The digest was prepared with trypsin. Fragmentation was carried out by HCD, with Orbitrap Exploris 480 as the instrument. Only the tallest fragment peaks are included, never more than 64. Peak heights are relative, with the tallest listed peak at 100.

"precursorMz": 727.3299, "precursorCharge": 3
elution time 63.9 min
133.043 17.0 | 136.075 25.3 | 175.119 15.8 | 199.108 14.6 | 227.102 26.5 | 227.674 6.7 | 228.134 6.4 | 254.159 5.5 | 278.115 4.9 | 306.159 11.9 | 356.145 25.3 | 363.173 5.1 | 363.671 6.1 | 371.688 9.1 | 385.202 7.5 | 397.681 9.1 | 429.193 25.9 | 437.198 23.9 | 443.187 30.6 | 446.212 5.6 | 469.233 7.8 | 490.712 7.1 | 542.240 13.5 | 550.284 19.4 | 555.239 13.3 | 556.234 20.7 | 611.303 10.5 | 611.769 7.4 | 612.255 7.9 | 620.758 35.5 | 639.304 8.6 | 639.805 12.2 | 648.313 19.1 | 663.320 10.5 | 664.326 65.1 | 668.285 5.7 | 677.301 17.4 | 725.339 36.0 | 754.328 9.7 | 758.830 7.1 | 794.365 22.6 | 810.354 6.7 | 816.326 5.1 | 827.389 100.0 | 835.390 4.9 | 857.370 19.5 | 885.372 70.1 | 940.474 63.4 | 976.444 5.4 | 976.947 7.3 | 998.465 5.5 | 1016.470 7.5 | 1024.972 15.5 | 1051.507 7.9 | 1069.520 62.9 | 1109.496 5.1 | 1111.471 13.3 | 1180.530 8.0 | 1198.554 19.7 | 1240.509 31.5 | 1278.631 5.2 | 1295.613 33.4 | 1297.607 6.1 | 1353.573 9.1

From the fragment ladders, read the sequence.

Neutral precursor mass: 2178.968 Da, from m/z 727.3299 at charge 3+.

Stepping through the y ions from the C-terminus, beginning from water plus a proton (19.018):
y1 175.119: +156.101 = R
y2 306.159: +131.040 = M
y3 437.198: +131.039 = M
y4 550.284: +113.086 = L/I
y5 664.326: +114.042 = N
y6 827.389: +163.063 = Y
y7 940.474: +113.085 = L/I
y8 1069.520: +129.046 = E
y9 1198.554: +129.034 = E
y10 1295.613: +97.059 = P
From the end of the y ladder to the whole peptide (MH+): 884.36 = an open gap

b-ion ladder, read starting at the N-terminus, from a single proton (1.007):
b(n) 385.202: +384.195 = an open gap
b(n) 611.303: +226.101 = a mass that would fit E + P
b(n) 725.339: +114.036 = N
b(n) 885.372: +160.033 = C(+57.02)
b(n) 1111.471: +226.099 = a mass that would fit E + P
b(n) 1240.509: +129.038 = E

Reading, N- to C-terminus: [384.195 Da][226.101 Da]NC[Carbamidomethyl]PEELYNLMMR (unresolved stretches are given as masses). L = Leu or Ile.

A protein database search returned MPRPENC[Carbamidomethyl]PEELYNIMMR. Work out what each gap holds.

384.195 Da is MPR, whose residues add up to 384.194.
226.101 Da is PE, whose residues add up to 226.095.
Total: 2178.968 Da calculated, 2178.968 Da from the precursor.

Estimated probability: 0.99
Peaks accounted for:
ion	m/z
y6	827.389
b7	885.372
y5	664.326
y7	940.474
y8	1069.520
b6	725.339
b10++	620.758
y10	1295.613
b10	1240.509
b7++	443.187
internal PE	227.102
internal PEE	356.145
Y immonium	136.075
y3	437.198
b9++	556.234
y9	1198.554
a7	857.370
y4	550.284
y10++	648.313
b11++	677.301
C(cam) immonium	133.043
y1	175.119
y16++	1024.972
internal PE-CO	199.108
b9	1111.471
y10-NH3++	639.805
y2	306.159
b5	611.303
internal PRPENC[Carbamidomethyl]	754.328
y10-H2O++	639.304
y8-H2O	1051.507
b3	385.202
y16-NH3++	1016.470
y15++ isotope	976.947
b12++	758.830
y6-NH3	810.354
internal NI	228.134
internal PR	254.159
y15++	976.444
b6++	363.173
internal YN	278.115